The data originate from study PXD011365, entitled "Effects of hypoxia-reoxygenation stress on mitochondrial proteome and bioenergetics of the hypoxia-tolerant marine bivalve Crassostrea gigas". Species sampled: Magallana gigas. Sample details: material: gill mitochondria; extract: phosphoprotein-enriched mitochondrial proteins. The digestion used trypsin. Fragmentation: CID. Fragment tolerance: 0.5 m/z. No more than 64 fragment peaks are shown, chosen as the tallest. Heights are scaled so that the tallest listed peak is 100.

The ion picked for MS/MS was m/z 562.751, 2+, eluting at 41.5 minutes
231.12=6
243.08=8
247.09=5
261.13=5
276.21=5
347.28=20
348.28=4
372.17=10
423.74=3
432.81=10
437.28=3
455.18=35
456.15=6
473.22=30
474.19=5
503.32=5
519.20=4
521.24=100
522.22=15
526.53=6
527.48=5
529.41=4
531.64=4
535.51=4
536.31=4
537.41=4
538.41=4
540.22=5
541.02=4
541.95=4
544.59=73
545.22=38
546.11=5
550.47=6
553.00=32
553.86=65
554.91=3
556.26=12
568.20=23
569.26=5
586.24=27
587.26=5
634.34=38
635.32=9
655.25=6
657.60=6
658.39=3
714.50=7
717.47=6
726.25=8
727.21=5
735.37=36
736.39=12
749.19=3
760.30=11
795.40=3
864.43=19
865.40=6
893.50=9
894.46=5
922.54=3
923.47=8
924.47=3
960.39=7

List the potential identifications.
EMETLC(pam)AEK, 0.90

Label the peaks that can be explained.
243.08 b2-H2O; 261.13 b2; 276.21 y2; 347.28 y3; 372.17 b3-H2O; 432.81 y7++; 473.22 b4-H2O; 474.19 b4-H2O M+1; 503.32 y4-H2O; 521.24 y4; 522.22 y4 M+1; 553.86 p-H2O++; 586.24 b5-H2O; 587.26 b5-H2O M+1; 634.34 y5; 635.32 y5 M+1; 717.47 y6-H2O; 735.37 y6; 736.39 y6 M+1; 760.30 b6-H2O; 864.43 y7; 865.40 y7 M+1; 960.39 b8-H2O

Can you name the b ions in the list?
b2.